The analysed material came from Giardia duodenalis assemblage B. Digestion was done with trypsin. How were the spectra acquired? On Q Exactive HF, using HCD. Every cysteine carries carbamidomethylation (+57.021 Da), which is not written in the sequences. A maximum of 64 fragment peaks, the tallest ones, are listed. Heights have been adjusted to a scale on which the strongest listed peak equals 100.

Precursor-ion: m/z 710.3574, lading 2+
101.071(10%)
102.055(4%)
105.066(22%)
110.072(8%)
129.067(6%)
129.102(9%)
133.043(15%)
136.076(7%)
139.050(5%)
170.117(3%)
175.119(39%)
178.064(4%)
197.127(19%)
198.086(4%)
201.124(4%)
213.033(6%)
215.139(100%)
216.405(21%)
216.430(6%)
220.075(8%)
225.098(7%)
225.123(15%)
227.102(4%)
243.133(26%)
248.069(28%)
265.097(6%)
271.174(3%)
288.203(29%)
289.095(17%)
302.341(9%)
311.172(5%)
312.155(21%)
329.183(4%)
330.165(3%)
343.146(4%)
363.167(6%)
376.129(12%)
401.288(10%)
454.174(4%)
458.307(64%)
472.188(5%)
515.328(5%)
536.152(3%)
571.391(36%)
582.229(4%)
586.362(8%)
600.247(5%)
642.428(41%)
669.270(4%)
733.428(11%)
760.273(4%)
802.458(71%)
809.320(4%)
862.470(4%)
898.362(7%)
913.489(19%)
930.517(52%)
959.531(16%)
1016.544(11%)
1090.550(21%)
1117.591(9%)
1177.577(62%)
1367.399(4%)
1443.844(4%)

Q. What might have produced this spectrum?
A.
* EISCQCALGLIR [very strong, 99%]

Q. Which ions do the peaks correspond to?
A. imm(Q) (101.071) | a1 (102.055) | imm(C(cam)) (133.043) | y1 (175.119) | IS internal (201.124) | a2 (215.139) | SC-CO internal (220.075) | b2-H2O (225.123) | b2 (243.133) | SC internal (248.069) | y2-NH3 (271.174) | y2 (288.203) | CQ internal (289.095) | b3-H2O (312.155) | b3 (330.165) | SCQ internal (376.129) | y3 (401.288) | y4 (458.307) | b4-H2O (472.188) | y5 (571.391) | b5-H2O (600.247) | y6 (642.428) | b6-H2O (760.273) | y7 (802.458) | y8-NH3 (913.489) | y8 (930.517) | y9 (1090.550) | y10 (1177.577)

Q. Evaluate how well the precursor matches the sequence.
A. Since the calculated m/z is 710.3578, the error works out to -0.5 ppm.

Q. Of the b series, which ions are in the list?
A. b2 and b3.

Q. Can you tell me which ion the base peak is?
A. Peak at m/z 215.139, assigned a2: the first 2 residues (EI), charge 1+, minus CO.

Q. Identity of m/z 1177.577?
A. m/z 1177.577 is assigned as y10, that is, the last 10 residues (SCQCALGLIR), charge 1+.